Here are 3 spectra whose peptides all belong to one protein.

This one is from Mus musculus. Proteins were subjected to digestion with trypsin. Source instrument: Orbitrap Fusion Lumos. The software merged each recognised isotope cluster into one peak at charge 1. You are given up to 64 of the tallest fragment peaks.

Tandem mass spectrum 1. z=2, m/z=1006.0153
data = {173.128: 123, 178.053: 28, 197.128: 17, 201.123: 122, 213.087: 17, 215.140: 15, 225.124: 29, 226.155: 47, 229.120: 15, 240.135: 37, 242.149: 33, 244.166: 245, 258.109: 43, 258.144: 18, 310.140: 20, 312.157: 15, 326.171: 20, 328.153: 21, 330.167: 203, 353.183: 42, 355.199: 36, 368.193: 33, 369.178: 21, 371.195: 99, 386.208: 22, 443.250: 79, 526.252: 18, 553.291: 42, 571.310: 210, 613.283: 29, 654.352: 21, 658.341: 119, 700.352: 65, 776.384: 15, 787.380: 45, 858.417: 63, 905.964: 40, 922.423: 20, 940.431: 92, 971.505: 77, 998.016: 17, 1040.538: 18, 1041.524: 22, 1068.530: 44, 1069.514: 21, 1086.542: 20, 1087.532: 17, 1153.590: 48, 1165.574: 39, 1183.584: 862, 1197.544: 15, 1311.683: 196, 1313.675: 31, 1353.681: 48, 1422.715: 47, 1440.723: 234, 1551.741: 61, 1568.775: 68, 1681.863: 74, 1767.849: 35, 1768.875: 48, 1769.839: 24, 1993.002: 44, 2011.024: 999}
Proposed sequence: TVELQEKPDLAESPTEPK
Estimated confidence: near certain, 99%
Fragment ions:
m/z 173.128: a2
m/z 201.123: b2
m/z 213.087: int(PD)
m/z 226.155: y2-18
m/z 229.120: int(VE)
m/z 240.135: int(EK-18)
m/z 242.149: int(LQ)
m/z 244.166: y2
m/z 258.109: int(QE)
m/z 258.144: int(EK)
m/z 310.140: int(PTE-18)
m/z 312.157: b3-18
m/z 326.171: int(PDL)
m/z 328.153: int(PTE)
m/z 330.167: b3
m/z 353.183: int(ELQ-18)
m/z 355.199: y3-18
m/z 371.195: int(ELQ)
m/z 443.250: b4
m/z 526.252: int(PDLAE)
m/z 553.291: b5-18
m/z 571.310: b5
m/z 613.283: int(PDLAES)
m/z 658.341: y6
m/z 700.352: b6
m/z 776.384: y14-17^2
m/z 787.380: y7
m/z 858.417: y8
m/z 905.964: y16^2
m/z 971.505: y9
m/z 1040.538: b9
m/z 1068.530: y10-18
m/z 1069.514: y10-17
m/z 1086.542: y10
m/z 1165.574: y11-18
m/z 1183.584: y11
m/z 1311.683: y12
m/z 1353.681: b12
m/z 1422.715: b13-18
m/z 1440.723: b13
m/z 1551.741: y14-17
m/z 1568.775: y14
m/z 1681.863: y15
m/z 1767.849: b16
m/z 2011.024: prec

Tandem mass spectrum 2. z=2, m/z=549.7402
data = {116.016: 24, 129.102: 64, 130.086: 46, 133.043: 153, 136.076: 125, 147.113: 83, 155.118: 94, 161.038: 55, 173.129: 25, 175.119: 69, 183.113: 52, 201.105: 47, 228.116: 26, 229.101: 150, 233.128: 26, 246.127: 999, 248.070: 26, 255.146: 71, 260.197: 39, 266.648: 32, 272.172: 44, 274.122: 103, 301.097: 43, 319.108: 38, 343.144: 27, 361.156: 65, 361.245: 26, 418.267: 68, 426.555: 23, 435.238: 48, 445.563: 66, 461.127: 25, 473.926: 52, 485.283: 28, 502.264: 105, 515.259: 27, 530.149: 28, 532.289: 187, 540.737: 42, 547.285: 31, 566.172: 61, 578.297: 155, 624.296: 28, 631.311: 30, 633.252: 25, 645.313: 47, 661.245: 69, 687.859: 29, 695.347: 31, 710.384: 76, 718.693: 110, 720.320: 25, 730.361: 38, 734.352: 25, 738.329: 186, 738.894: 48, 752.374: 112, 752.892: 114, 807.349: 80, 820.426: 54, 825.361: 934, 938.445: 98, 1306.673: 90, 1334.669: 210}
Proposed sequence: C[Carbamidomethyl]LSC[Carbamidomethyl]C[Carbamidomethyl]GTIK
Estimated confidence: near certain, 99%
Fragment ions:
m/z 129.102: y1-18
m/z 130.086: y1-17
m/z 133.043: a1
m/z 147.113: y1
m/z 246.127: a2
m/z 248.070: int(SC[Carbamidomethyl])
m/z 260.197: y2
m/z 274.122: b2
m/z 301.097: int(C[Carbamidomethyl]GT-18)
m/z 319.108: int(C[Carbamidomethyl]GT)
m/z 343.144: b3-18
m/z 361.156: b3
m/z 361.245: y3
m/z 418.267: y4
m/z 540.737: prec-18^2
m/z 578.297: y5
m/z 720.320: y6-18
m/z 738.329: y6
m/z 807.349: y7-18
m/z 825.361: y7
m/z 938.445: y8

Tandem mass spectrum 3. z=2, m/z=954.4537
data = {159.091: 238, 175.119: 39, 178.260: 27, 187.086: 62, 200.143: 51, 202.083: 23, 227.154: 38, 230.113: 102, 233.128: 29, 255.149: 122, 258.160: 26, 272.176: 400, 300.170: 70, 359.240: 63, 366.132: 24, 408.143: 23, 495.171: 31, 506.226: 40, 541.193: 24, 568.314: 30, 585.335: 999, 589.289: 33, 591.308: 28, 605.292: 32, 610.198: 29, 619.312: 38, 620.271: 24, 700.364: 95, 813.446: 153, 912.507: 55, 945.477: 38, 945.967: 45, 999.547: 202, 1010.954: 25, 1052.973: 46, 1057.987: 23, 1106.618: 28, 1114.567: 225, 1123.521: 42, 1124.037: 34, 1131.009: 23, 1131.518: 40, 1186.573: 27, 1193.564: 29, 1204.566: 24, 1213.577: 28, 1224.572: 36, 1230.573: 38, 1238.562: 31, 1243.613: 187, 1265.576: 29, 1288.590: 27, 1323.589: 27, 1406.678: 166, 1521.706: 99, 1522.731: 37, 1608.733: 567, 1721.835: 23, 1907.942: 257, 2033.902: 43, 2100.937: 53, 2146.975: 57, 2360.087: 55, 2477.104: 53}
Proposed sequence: WISDYEDSVLDPEALR
Estimated confidence: near certain, 99%
Fragment ions:
m/z 159.091: imm(W)
m/z 175.119: y1
m/z 272.176: a2
m/z 300.170: b2
m/z 359.240: y3
m/z 366.132: int(SDY)
m/z 408.143: int(DYE)
m/z 495.171: int(SDYE)
m/z 568.314: y5-17
m/z 585.335: y5
m/z 700.364: y6
m/z 813.446: y7
m/z 912.507: y8
m/z 999.547: y9
m/z 1114.567: y10
m/z 1243.613: y11
m/z 1406.678: y12
m/z 1521.706: y13
m/z 1608.733: y14
m/z 1721.835: y15

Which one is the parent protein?
Ribosomal RNA-processing protein 7 homolog A (Rrp7a, Q9D1C9).

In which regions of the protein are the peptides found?
CLSCCGTIK (78-86), TVELQEKPDLAESPTEPK (87-104), WISDYEDSVLDPEALR (155-170).

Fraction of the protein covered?
Covered: 43 of 280 residues = 15%.